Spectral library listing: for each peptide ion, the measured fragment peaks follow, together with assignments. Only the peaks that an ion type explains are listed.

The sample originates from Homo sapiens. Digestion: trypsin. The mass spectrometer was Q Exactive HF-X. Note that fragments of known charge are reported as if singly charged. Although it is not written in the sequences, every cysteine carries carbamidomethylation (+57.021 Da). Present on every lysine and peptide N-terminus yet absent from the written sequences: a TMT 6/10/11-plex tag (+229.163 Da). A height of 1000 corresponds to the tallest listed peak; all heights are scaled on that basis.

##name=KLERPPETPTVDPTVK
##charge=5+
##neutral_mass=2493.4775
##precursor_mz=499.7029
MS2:
102.055 = 33 Imm-E
171.113 = 112 int. TP-CO
173.129 = 75 int. TV-CO
181.098 = 55 int. TP-H2O
183.113 = 39 int. TV-H2O
199.108 = 51 int. TP
201.124 = 21 int. TV
230.171 = 297 cleaved tag
294.218 = 18 b1++
376.277 = 656 y1+
413.204 = 42 int. PTVD
475.345 = 424 y2+
558.382 = 25 y3-H2O+
559.435 = 20 a1+
576.394 = 143 y3+
673.447 = 105 y4+
968.632 = 56 b4-NH3+
985.659 = 43 b4+
1065.684 = 19 b5-NH3+
1291.781 = 42 b7-NH3+
1308.805 = 221 b7+
1381.860 = 206 a8+
1391.843 = 36 b8-H2O+
1392.833 = 85 b8-NH3+
1409.855 = 355 b8+
1478.911 = 32 a9+
1506.909 = 64 b9+
1579.961 = 390 a10+
1589.946 = 394 b10-H2O+
1607.957 = 716 b10+
1665.930 = 103 y13+
1679.031 = 67 a11+
1689.013 = 31 b11-H2O+
1707.028 = 63 b11+
1822.052 = 1000 b12+
Conf.: 99%